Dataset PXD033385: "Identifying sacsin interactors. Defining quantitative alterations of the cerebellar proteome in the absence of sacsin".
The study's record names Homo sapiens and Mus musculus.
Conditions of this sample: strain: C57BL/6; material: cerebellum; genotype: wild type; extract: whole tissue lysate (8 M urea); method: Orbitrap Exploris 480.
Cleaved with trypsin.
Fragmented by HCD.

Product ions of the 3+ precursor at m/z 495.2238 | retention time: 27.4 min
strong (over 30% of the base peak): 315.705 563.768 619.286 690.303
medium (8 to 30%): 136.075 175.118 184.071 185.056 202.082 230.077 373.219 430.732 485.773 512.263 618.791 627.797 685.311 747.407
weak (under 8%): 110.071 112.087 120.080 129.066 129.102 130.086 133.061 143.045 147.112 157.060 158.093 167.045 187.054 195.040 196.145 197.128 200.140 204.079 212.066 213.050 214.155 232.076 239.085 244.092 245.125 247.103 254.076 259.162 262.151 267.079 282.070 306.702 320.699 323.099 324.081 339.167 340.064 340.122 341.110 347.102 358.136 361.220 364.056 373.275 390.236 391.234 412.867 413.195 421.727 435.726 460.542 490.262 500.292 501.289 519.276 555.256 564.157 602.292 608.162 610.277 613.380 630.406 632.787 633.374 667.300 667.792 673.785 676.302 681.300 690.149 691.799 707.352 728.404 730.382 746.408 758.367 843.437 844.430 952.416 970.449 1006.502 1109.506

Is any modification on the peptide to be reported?
No reportable modification.

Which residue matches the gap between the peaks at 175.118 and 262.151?
For a gap of 87.033, the match is serine (S), with residue mass 87.032.

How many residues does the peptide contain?
The peptide is 12 residues long.

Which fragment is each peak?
{"175.118": "y1", "262.151": "y2", "361.220": "y3", "259.162": "y4++", "630.406": "y5", "315.705": "y5++", "373.219": "y6++", "430.732": "y7++", "512.263": "y8++", "563.768": "y9++", "627.797": "y10++", "685.311": "y11++", "230.077": "b2", "358.136": "b3", "158.093": "y1-NH3", "245.125": "y2-NH3", "500.292": "y4-NH3", "613.380": "y5-NH3", "306.702": "y5-H2O++", "728.404": "y6-NH3", "843.437": "y7-NH3", "421.727": "y7-H2O++", "1006.502": "y8-NH3", "1109.506": "y9-NH3", "555.256": "y9-NH3++", "618.791": "y10-H2O++", "619.286": "y10-NH3++", "676.302": "y11-H2O++", "212.066": "b2-H2O", "213.050": "b2-NH3", "340.122": "b3-H2O", "341.110": "b3-NH3", "202.082": "a2", "204.079": "internal QC-CO", "232.076": "internal QC", "239.085": "internal CY-CO", "244.092": "internal DQ", "267.079": "internal CY", "347.102": "internal DQC", "112.087": "immonium R-NH3", "136.075": "immonium Y"}

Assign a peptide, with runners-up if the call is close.
NDQCYDDIRVSR, probability 99%

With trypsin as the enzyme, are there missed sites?
The chain stayed uncut after R9, which makes 1.